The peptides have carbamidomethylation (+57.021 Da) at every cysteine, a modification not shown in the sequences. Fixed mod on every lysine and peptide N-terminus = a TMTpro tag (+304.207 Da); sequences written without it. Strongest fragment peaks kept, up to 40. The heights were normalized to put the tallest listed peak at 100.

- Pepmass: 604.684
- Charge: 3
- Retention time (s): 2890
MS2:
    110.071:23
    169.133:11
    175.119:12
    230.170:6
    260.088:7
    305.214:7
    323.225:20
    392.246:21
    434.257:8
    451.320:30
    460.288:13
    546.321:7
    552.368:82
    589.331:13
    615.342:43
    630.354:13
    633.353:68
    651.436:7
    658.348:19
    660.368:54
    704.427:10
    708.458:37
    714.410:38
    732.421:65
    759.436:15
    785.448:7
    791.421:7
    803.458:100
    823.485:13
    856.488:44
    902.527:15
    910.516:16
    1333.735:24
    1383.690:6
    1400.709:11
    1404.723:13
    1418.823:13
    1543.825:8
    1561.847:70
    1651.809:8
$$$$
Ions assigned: y1 +K (451.320), y2 +T (552.368), y3 +V (651.436), y4 +G (708.458), y5 +N[+0.9840] (823.485), y6 +S (910.516), b1 +S (392.246), b3 +PG (546.321), b4 +S (633.353), b5 +V (732.421), b6 +A (803.458), b7 +V (902.527), b4-H2O (615.342), b5-H2O (714.410), b6-H2O (785.448), a5 (704.427), int. SN[+0.9840]G (260.088), tag ion (305.214)
Likeliest peptide: SPGSVAVSN[+0.9840]GVTK, 0.99
Formula: C66[13C]14H136N16[15N]4O26
Bonds covered: 11 of 12
Protein's organism: Rattus norvegicus

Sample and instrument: This sample is of Rattus norvegicus origin. Sample details: material: hippocampus; time: aged (70 weeks old at start); tmt mix: ethanol gavage and water gavage rats; fraction: 1. Digested with trypsin. The mass spectrometer was Q Exactive HF.